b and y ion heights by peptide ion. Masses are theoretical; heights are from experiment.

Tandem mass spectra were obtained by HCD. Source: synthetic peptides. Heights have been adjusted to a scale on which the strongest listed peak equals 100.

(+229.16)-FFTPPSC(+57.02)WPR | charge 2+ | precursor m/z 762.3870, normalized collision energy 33
175.119|8 [y1]
272.172|15 [y2]
377.239|76 [b1]
450.213|6 [y7 2+]
458.251|6 [y3]
524.307|52 [b2]
618.282|4 [y4]
625.355|87 [b3]
802.366|11 [y6]
819.460|4 [b5]
899.419|100 [y7]
906.492|6 [b6]
1000.467|28 [y8]
1066.523|16 [b7]
1147.535|36 [y9]
1252.602|8 [b8]

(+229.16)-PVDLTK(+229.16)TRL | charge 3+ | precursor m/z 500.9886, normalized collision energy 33
132.102|2 [y1]
389.251|1 [y3]
424.282|20 [y5 2+]
426.291|2 [b2]
480.824|100 [y6 2+]
538.337|2 [y7 2+]
541.318|58 [b3]
556.858|13 [b6 2+]
587.871|1 [y8 2+]
607.381|5 [b7 2+]
654.402|3 [b4]

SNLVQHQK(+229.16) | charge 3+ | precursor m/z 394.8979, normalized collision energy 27
202.082|96 [b2]
315.166|16 [b3]
321.200|100 [y3 2+]
376.276|46 [y1]
385.230|53 [y4 2+]
434.764|93 [y5 2+]
491.306|100 [y6 2+]
504.334|62 [y2]
548.327|27 [y7 2+]
641.393|23 [y3]

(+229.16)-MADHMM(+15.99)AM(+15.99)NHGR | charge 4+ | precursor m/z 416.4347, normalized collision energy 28
175.119|17 [y1]
185.103|33 [y3 2+]
232.140|53 [y2]
242.125|4 [y4 2+]
315.642|2 [y5 2+]
342.670|59 [b4 2+]
351.161|10 [y6 2+]
361.211|3 [b1]
369.199|32 [y3]
372.821|5 [y9 3+]
408.191|21 [b5 2+]
424.679|8 [y7 2+]
432.248|12 [b2]
481.708|27 [b6 2+]
483.242|19 [y4]
490.199|7 [y8 2+]
517.227|16 [b7 2+]
547.275|100 [b3]
590.745|4 [b8 2+]
630.278|5 [y5]
684.334|20 [b4]
701.315|4 [y6]
815.374|4 [b5]

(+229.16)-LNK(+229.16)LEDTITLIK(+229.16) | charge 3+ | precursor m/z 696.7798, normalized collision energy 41
343.254|11 [b1]
376.276|52 [y1]
407.781|13 [b3 2+]
457.297|7 [b2]
464.323|8 [b4 2+]
489.360|35 [y2]
528.845|17 [b5 2+]
586.358|100 [b6 2+]
602.444|19 [y3]
636.882|37 [b7 2+]
637.892|3 [y9 2+]
693.424|17 [b8 2+]
703.492|31 [y4]
743.948|18 [b9 2+]
800.490|4 [b10 2+]
814.555|2 [b3]
816.576|6 [y5]
857.032|1 [b11 2+]
873.542|5 [y11 2+]
917.623|12 [y6]
927.639|2 [b4]
1032.650|4 [y7]
1056.682|2 [b5]
1161.693|3 [y8]
1171.709|7 [b6]
1272.756|3 [b7]
1274.777|2 [y9]
1385.840|1 [b8]
1486.888|1 [b9]

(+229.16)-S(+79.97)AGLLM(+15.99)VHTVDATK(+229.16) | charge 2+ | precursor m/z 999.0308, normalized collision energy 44
376.276|87 [y1]
397.169|16 [b1]
477.323|36 [y2]
525.227|12 [b3]
548.361|100 [y3]
638.311|13 [b4]
663.387|35 [y4]
751.395|4 [b5]
762.456|33 [y5]
863.504|26 [y6]
1000.562|17 [y7]
1099.631|6 [y8]

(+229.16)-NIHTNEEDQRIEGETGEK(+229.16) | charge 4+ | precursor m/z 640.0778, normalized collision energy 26
297.682|21 [b3 2+]
332.197|13 [y4 2+]
348.206|27 [b4 2+]
376.276|24 [y1]
396.719|8 [y5 2+]
405.227|21 [b5 2+]
457.297|10 [b2]
469.748|19 [b6 2+]
489.751|3 [y7 2+]
505.318|11 [y2]
534.270|11 [b7 2+]
562.340|31 [y3]
570.287|19 [b12 3+]
591.783|76 [b8 2+]
594.356|23 [b3]
632.308|39 [b14 3+]
655.318|11 [y15 3+]
663.387|15 [y4]
665.990|37 [b15 3+]
684.998|8 [b16 3+]
688.373|100 [y10 2+]
728.012|15 [b17 3+]
745.886|13 [y11 2+]
810.407|26 [y12 2+]
849.452|10 [y6]
854.926|8 [b12 2+]
874.929|21 [y13 2+]
931.950|35 [y14 2+]
947.958|16 [b14 2+]
982.474|16 [y15 2+]

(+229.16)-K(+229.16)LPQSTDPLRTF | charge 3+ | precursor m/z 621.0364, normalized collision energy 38
166.086|4 [y1]
267.134|4 [y2]
294.218|23 [b1 2+]
350.760|22 [b2 2+]
399.286|3 [b3 2+]
423.235|3 [y3]
463.315|18 [b4 2+]
506.831|6 [b5 2+]
536.319|1 [y4]
557.355|6 [b6 2+]
587.428|12 [b1]
614.869|95 [b7 2+]
633.372|100 [y5]
663.395|3 [b8 2+]
700.512|6 [b2]
719.937|3 [b9 2+]
748.399|1 [y6]
849.446|1 [y7]
936.479|4 [y8]
1064.537|2 [y9]
1161.590|8 [y10]
1228.730|1 [b7]

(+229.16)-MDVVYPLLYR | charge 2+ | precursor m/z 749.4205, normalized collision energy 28
175.119|28 [y1]
361.211|20 [b1]
451.266|5 [y3]
476.238|100 [b2]
575.306|26 [b3]
661.403|19 [y5]
674.374|34 [b4]
824.466|21 [y6]
837.438|62 [b5]
923.535|20 [y7]
1022.603|65 [y8]
1047.575|29 [b7]
1137.630|31 [y9]
1160.659|23 [b8]
1323.722|16 [b9]

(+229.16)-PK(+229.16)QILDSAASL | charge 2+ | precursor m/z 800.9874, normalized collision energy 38
132.102|4 [y1]
219.134|11 [y2]
519.857|17 [b5 2+]
577.371|100 [b6 2+]
620.887|67 [b7 2+]
656.405|56 [b8 2+]
684.481|3 [b2]
691.924|35 [b9 2+]
735.440|10 [b10 2+]
812.539|5 [b3]
925.624|5 [b4]
1038.708|2 [b5]
1153.734|6 [b6]
1240.767|3 [b7]
1311.804|3 [b8]
1382.841|1 [b9]

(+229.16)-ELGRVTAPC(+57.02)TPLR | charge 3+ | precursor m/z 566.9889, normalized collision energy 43
175.119|100 [y1]
288.203|8 [y2]
343.213|24 [b4 2+]
359.213|30 [b1]
372.197|9 [y6 2+]
385.256|17 [y3]
392.748|2 [b5 2+]
443.271|10 [b6 2+]
472.297|15 [b2]
478.790|44 [b7 2+]
486.303|9 [y4]
527.316|7 [b8 2+]
529.318|16 [b3]
585.824|2 [y10 2+]
607.332|19 [b9 2+]
614.335|3 [y11 2+]
646.334|13 [y5]
657.856|9 [b10 2+]
670.877|8 [y12 2+]
685.419|2 [b4]
743.387|37 [y6]
762.924|3 [b12 2+]
915.472|13 [y8]
956.573|2 [b7]
1014.540|6 [y9]